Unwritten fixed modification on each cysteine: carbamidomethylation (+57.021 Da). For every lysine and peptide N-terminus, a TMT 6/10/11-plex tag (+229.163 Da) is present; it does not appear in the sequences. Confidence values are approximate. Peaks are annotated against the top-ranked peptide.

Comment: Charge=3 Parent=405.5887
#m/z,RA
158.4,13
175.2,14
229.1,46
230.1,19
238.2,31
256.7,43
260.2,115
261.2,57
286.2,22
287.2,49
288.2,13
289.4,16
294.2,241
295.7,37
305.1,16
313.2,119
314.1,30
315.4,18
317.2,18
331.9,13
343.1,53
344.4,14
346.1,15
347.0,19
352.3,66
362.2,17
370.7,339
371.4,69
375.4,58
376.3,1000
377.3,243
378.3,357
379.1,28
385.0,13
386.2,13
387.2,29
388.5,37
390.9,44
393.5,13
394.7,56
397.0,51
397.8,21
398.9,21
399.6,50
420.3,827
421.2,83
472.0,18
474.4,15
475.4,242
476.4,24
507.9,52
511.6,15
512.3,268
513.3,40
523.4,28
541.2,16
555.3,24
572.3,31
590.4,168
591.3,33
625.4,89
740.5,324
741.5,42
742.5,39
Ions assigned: 376.3: y1 +K, 475.4: y2 +V, 238.2: y2^2, 590.4: y3 +D, 352.3: y4^2 +I, 287.2: b1 +G, 512.3: b3 +PQ, 625.4: b4 +I, 313.2: b4^2, 740.5: b5 +D, 370.7: b5^2, 420.3: b6^2 +V, 377.3: y1 M+1, 476.4: y2 M+1, 513.3: b3 M+1, 591.3: y3 M+1, 741.5: b5 M+1
Likeliest peptide: GPQIDVK
Match probability: 50%
Other candidates: GPQLDVK (50%)
Neutral mass: 1213.744 Da

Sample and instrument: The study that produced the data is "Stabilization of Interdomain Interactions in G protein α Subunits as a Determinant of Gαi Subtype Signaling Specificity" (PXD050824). The biological source of the sample is Homo sapiens. Proximity-labeling proteomics compared the interaction partners of the closely related G protein subunits Gαi1 and Gαi2 to explain why Gαi1 engages targets such as PDZ-RhoGEF more strongly. Labeled proteins were digested on bead, multiplexed with TMT 11-plex and fractionated, so each run mixes all conditions. The proteins had been digested by trypsin. Mass spectrometer: Orbitrap Fusion. Fragmentation method: CID. Fragment tolerance: 0.5 m/z.